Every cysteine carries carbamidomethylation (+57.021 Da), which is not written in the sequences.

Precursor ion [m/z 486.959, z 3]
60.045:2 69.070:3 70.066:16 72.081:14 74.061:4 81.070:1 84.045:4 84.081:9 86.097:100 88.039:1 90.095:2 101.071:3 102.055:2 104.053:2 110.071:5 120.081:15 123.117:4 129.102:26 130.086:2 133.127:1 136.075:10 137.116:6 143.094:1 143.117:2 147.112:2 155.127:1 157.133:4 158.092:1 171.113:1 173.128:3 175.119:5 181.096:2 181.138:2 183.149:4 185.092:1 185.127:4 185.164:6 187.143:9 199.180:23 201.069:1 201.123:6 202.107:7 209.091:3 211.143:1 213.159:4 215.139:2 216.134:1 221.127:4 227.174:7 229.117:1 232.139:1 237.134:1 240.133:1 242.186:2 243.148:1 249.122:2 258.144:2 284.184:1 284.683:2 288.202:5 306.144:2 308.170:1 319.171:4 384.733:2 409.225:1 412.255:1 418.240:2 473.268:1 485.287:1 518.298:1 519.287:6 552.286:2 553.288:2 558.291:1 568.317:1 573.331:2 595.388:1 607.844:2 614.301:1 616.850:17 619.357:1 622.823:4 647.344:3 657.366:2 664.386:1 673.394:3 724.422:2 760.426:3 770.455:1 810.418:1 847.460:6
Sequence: ILSGLKSLQTVSGR [99%]
Elemental formula: C63H115N19O20; Theoretical neutral mass: 1457.8566 Da; Matched intensity: 55%; Cleavages seen: 11 of 13; From protein: Apoptosis inhibitor 5 (API5, Q9BZZ5); Protein's organism: Homo sapiens; Precursor neutral mass: 1457.855 Da
Annotation:
60.045  imm(S)
72.081  imm(V)
74.061  imm(T)
84.045  imm(Q-NH3)
84.081  imm(K-NH3)
86.097  imm(L/I)
101.071  imm(Q)
143.117  internal GL-CO
158.092  y1-NH3
171.113  internal GL
173.128  internal LS-CO
175.119  y1
199.180  a2
201.123  internal LS
216.134  internal KS
227.174  b2
232.139  y2
240.133  internal LSG-H2O
242.186  internal LK
258.144  internal LSG
319.171  y3
418.240  y4
519.287  y5
573.331  y11^2+
607.844  y12-H2O^2+
616.850  y12^2+
647.344  y6
664.386  y13-H2O^2+
673.394  y13^2+
760.426  y7
847.460  y8

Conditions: Species of origin: Homo sapiens. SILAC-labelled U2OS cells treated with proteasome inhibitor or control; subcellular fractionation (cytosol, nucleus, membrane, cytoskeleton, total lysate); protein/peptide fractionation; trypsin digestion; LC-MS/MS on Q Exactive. The proteins underwent trypsin digestion. Fragmentation used: HCD.